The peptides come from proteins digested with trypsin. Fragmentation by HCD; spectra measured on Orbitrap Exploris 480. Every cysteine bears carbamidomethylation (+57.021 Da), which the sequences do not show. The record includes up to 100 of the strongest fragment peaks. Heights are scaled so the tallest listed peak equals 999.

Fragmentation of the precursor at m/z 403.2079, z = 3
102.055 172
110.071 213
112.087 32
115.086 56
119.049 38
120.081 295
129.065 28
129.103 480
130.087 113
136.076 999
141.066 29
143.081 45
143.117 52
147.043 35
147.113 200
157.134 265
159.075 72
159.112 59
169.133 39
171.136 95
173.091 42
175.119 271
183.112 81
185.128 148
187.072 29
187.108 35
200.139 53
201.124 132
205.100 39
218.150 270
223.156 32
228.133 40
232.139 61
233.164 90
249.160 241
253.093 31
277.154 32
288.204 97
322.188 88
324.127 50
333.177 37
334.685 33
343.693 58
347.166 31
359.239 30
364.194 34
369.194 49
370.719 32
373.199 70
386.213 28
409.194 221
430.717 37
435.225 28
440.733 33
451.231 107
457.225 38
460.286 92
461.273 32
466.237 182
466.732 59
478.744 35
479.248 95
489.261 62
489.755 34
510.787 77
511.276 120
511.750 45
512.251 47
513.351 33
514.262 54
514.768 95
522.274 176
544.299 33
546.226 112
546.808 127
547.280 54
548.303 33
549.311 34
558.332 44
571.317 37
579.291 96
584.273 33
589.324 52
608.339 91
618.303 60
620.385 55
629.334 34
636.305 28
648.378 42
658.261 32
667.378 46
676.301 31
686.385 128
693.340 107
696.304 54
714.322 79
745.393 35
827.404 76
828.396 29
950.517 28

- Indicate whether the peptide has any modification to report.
  The answer is no.

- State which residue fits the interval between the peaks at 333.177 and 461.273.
  That is a gap of 128.096, so it matches lysine (K) (residue mass 128.095).

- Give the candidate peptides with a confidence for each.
  YLADHFKDAK
Chance of being right: 0.99
Could also be: none

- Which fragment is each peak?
  147.113  y1
218.150  y2
333.177  y3
461.273  y4
608.339  y5
745.393  y6
373.199  y6^2+
430.717  y7^2+
466.237  y8^2+
277.154  b2
129.103  y1-18
130.087  y1-17
200.139  y2-18
201.124  y2-17
364.194  y6-18^2+
457.225  y8-18^2+
514.262  y9-17^2+
249.160  a2
110.071  immonium H
120.081  immonium F
136.076  immonium Y
Likely interfering peptide: RHDIPETLAR, 3+, precursor 403.22. Ions: y1 175.119, y3 359.239, b3 409.194, y4 460.286, y6 686.385